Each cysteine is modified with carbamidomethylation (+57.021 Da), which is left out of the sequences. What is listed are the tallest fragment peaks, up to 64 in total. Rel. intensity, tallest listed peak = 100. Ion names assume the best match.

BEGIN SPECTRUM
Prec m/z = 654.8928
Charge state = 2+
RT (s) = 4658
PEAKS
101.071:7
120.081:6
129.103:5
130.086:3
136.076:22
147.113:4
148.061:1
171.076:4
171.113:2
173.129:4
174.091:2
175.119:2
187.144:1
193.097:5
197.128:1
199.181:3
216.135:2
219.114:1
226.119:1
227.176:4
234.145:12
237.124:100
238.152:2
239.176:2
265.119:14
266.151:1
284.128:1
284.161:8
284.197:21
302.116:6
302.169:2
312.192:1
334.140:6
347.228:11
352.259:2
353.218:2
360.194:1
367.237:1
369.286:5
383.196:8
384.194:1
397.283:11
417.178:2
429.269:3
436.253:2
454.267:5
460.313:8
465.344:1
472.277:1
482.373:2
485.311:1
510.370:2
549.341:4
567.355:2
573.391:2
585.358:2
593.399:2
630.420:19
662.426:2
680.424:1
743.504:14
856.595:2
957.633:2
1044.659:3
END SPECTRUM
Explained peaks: y1 = 147.11; y2 = 234.15; y3 = 347.23; y4 = 460.31; y5 = 573.39; y6 = 630.42; y7 = 743.50; y8 = 856.60; y9 = 957.63; y10 = 1044.66; b2 = 265.12; y1-H2O = 129.10; y1-NH3 = 130.09; y2-H2O = 216.14; b3-H2O = 334.14; a2 = 237.12; internal IG = 171.11; internal LI-CO = 199.18; internal LI = 227.18; internal STL-H2O = 284.16; internal LIG = 284.20; internal STL = 302.17; internal LIGL = 397.28; imm Y = 136.08
Suggested sequence: TYSTLIGLLLSK
Chance of being right: 99%
Modifications: none
Elemental formula: C61H105N13O18
Calculated mass: 1307.7701 Da
Share of listed intensity explained: 74%
Bonds covered: 10 of 11
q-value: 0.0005
Precursor neutral mass: 1307.771 Da
Termini: one end was not made by the enzyme
Residues the ladder does not order: T1-Y2

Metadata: The sample derives from Mus musculus. Digest: trypsin. MS/MS acquired on Q Exactive HF.